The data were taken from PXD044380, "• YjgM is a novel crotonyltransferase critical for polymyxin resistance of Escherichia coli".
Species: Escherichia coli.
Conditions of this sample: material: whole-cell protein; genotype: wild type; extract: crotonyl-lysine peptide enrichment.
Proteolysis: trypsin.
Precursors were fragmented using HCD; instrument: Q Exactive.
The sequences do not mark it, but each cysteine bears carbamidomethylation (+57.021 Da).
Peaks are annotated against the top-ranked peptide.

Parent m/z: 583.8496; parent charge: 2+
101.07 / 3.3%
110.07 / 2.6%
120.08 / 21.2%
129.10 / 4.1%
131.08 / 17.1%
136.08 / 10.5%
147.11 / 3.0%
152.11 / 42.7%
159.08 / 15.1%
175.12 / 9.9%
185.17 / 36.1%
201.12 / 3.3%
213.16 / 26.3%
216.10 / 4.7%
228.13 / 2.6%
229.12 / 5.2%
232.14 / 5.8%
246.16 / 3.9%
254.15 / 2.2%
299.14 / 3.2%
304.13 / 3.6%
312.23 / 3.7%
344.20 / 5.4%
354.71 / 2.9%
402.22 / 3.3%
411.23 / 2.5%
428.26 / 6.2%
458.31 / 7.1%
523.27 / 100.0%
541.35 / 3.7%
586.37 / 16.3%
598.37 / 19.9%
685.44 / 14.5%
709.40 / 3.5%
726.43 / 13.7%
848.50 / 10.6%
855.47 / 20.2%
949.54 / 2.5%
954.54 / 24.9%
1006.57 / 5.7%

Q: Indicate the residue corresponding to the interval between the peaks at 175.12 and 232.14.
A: The separation is 57.02, consistent with glycine (G) at residue mass 57.02.

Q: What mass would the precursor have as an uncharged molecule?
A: The m/z less the proton mass (1.00728), all multiplied by 2, is 1165.685 Da.

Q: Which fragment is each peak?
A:
- y(1)+, 175.12
- y(2)+, 232.14
- y(3)+, 428.26
- y(4)+, 541.35
- y(5)+, 598.37
- y(6)+, 726.43
- y(7)+, 855.47
- y(8)+, 954.54
- b(2)+, 213.16
- b(3)+, 312.23
- y(3)-NH3+, 411.23
- y(6)-NH3+, 709.40
- a(2)+, 185.17
- immonium Q, 101.07

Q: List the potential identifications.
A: VIVEQGIK(cr)GR, almost certain, 99%
Looks chimeric with: SAGTYVQIVAR (2+), giving b(2)+ 159.08, b(3)+ 216.10, y(2)+ 246.16, y(4)+ 458.31, y(5)+ 586.37, y(6)+ 685.44, y(7)+ 848.50, y(9)+ 1006.57